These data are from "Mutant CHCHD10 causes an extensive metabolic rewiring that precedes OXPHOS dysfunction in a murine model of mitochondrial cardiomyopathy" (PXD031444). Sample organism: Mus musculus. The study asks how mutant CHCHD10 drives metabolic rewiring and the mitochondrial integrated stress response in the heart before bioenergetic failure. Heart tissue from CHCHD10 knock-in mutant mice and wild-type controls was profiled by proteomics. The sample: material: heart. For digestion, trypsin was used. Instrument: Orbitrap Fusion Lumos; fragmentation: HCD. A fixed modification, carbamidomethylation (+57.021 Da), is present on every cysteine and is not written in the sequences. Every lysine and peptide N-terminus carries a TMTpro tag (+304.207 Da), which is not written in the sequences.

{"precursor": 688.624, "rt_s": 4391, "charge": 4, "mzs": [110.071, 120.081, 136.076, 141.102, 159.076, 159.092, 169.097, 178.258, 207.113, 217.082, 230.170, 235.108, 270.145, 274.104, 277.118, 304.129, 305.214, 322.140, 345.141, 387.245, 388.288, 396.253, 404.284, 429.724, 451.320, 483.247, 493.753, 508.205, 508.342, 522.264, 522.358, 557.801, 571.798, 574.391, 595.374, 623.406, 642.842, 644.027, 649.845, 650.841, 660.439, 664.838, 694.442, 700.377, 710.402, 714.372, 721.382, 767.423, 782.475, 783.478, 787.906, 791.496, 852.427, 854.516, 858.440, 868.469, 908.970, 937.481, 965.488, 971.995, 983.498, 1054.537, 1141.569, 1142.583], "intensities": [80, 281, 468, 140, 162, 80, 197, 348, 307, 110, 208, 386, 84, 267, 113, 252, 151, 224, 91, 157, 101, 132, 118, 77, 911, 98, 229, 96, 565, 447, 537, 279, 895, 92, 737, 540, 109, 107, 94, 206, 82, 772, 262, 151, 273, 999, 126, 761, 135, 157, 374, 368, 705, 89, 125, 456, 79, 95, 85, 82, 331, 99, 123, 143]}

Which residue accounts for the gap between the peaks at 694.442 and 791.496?
A difference of 97.054 is observed; it matches proline (P), residue mass 97.053.

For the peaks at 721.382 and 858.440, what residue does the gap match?
The residue matching the gap of 137.058 is histidine (H), residue mass 137.059.

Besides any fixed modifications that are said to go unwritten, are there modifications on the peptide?
Negative.

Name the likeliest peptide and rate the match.
SSNAGHQGVWVFEIGSPATAK
P(correct): 99%

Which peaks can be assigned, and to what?
immonium H at 110.071 | immonium F at 120.081 | internal PA-CO at 141.102 | immonium W at 159.092 | internal PA at 169.097 | internal PAT at 270.145 | internal FE at 277.118 | intact tag at 305.214 | y5-H2O 2+ at 387.245 | y5 2+ at 396.253 | b6 2+ at 429.724 | y1 at 451.320 | b7 2+ at 493.753 | b8 2+ at 522.264 | y2 at 522.358 | b9 2+ at 571.798 | y3 at 623.406 | b10 2+ at 664.838 | y4 at 694.442 | b11 2+ at 714.372 | b5 at 721.382 | b12 2+ at 787.906 | y5 at 791.496 | b13 2+ at 852.427 | b6 at 858.440 | b14 2+ at 908.970 | b15 2+ at 937.481 | b16-H2O 2+ at 971.995 | b9 at 1142.583

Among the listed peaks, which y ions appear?
y1, y2, y3, y4 and y5.

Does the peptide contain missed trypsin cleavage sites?
There are none.

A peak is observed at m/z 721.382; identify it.
The annotation at m/z 721.382 is b5, which stands for the first 5 residues (SSNAG), charge 1+.